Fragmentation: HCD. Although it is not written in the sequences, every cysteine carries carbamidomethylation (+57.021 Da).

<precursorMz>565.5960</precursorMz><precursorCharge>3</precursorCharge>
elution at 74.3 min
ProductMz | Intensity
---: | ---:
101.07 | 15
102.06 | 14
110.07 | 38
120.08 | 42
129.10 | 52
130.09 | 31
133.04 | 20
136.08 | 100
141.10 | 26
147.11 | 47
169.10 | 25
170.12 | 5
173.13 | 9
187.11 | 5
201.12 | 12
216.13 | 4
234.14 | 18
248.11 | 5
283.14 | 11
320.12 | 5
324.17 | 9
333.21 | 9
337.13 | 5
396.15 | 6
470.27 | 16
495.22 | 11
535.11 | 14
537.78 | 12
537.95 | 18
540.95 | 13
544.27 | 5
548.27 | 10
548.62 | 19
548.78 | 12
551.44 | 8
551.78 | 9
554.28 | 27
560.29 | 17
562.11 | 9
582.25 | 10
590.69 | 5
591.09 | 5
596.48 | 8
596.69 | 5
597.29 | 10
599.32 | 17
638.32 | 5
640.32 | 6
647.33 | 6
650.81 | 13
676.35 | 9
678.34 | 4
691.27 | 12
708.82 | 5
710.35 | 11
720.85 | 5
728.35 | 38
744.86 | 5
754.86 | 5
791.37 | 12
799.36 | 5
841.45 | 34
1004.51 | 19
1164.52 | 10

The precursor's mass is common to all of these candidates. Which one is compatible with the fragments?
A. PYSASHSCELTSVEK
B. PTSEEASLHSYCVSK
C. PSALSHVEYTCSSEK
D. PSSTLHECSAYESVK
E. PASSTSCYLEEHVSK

E, PASSTSCYLEEHVSK.

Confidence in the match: 99%
Fragment assignments: 102.06 Imm-E; 110.07 Imm-H; 129.10 y1-H2O; 130.09 y1-NH3; 133.04 Imm-C(cam); 136.08 Imm-Y; 141.10 a2; 147.11 y1; 169.10 b2; 187.11 int VS; 216.13 y2-H2O; 234.14 y2; 324.17 int HVS; 333.21 y3; 396.15 int EEH; 470.27 y4; 495.22 int EEHV; 599.32 y5; 691.27 b7; 710.35 y6-H2O; 728.35 y6; 799.36 y14²⁺; 841.45 y7; 1004.51 y8